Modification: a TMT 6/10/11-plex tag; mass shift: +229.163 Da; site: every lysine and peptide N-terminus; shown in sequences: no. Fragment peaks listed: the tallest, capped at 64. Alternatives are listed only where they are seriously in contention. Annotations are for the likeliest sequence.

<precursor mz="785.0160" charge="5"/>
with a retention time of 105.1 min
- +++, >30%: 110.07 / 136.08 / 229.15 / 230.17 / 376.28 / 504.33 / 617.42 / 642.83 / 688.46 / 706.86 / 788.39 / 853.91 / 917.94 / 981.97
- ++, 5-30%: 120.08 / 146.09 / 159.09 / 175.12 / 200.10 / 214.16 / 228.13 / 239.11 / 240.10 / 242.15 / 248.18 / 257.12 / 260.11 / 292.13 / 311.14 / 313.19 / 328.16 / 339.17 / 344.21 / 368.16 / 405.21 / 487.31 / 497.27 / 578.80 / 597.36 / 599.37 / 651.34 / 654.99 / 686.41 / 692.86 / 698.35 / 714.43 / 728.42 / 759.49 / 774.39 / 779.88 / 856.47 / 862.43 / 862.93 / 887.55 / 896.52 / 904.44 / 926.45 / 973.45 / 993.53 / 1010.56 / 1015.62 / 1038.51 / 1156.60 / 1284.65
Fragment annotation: 376.28 is y1 +K | 504.33 is y2 +Q | 617.42 is y3 +L | 688.46 is y4 +A | 759.49 is y5 +A | 887.55 is y6 +Q | 1015.62 is y7 +Q | 599.37 is b3 +QLQ | 728.42 is b4 +E | 856.47 is b5 +Q | 993.53 is b6 +H | 497.27 is b6(2+) | 1156.60 is b7 +Y | 578.80 is b7(2+) | 1284.65 is b8 +Q | 642.83 is b8(2+) | 706.86 is b9(2+) +Q | 788.39 is b10(2+) +Y | 853.91 is b11(2+) +M | 917.94 is b12(2+) +Q | 981.97 is b13(2+) +Q | 1038.51 is b14(2+) +L | 487.31 is y2-17 | 698.35 is b9-17(2+) | 779.88 is b10-17(2+) | 973.45 is b13-17(2+) | 200.10 is internal-AQ | 214.16 is internal-LQ-28 | 228.13 is internal-QV | 242.15 is internal-LQ | 257.12 is internal-QQ | 260.11 is internal-MQ | 292.13 is internal-YQ | 313.19 is internal-QLA | 328.16 is internal-AQQ | 405.21 is internal-QLY | 110.07 is immonium H | 136.08 is immonium Y | 230.17 is cleaved tag
Proposed peptides:
1) QLQEQHYQQYMQQLYQVQLAQQQAALQK | 99%
Calculated mass: 3920.0409 Da
Mass error: +0.7 ppm
Source protein: Golgi resident protein GCP60 (ACBD3, Q9H3P7)
Species: Homo sapiens

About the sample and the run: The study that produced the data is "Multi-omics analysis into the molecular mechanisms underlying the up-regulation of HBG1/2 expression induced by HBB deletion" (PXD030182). Species of origin: Homo sapiens. The sample: strain: HUDEP2; material: cells; mixed conditions: wild type and HBB knockout. Proteins were subjected to digestion with trypsin. The peptide ions were fragmented by HCD; the mass spectrometer was LTQ Orbitrap.